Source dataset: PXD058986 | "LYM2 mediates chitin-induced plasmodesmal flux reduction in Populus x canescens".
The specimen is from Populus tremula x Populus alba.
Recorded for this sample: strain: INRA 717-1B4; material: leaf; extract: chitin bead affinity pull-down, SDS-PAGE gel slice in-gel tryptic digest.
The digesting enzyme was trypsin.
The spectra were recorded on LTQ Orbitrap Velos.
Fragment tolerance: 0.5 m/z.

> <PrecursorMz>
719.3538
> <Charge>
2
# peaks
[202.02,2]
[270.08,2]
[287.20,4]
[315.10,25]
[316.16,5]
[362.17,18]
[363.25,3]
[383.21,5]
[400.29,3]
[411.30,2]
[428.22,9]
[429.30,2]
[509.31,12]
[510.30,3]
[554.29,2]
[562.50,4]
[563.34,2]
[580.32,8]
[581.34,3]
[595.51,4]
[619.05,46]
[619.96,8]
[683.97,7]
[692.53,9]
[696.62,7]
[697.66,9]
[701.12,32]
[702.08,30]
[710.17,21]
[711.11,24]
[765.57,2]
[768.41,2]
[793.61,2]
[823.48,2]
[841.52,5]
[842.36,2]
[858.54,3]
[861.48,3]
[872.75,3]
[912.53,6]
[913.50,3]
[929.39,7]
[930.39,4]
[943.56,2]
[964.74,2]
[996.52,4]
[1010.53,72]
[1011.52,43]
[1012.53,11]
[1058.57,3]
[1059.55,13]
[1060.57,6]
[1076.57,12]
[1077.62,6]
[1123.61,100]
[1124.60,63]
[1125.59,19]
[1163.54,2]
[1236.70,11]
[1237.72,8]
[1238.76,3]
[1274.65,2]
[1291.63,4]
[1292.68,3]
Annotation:
- y3 +SQK, 362.17
- y4 +F, 509.31
- y5 +A, 580.32
- y9, 1010.53
- y10 +I, 1123.61
- y11 +I, 1236.70
- y11++, 619.05
- b2 +SN, 202.02
- b3 +I, 315.10
- b4 +I, 428.22
- b8, 858.54
- b9 +A, 929.39
- b10 +F, 1076.57
- b11 +S, 1163.54
- b12 +Q, 1291.63
- b4-NH3, 411.30
- b8-NH3, 841.52
- b9-NH3, 912.53
- b10-H2O, 1058.57
- b10-NH3, 1059.55
- b12-NH3, 1274.65
- a3, 287.20
- a4, 400.29
- a6, 554.29
- y3 iso1, 363.25
- b4 iso1, 429.30
- y4 iso1, 510.30
- y5 iso1, 581.34
- b8-NH3 iso1, 842.36
- b9 iso1, 930.39
- y9 iso1, 1011.52
- b10-NH3 iso1, 1060.57
- b10 iso1, 1077.62
- y10 iso1, 1124.60
- y11 iso1, 1237.72
- b12 iso1, 1292.68
Assignment: SNIIN(-17.03)GEFAFSQK
Probability: 0.60
Alternative assignments: none found
Precursor neutral mass: 1436.693 Da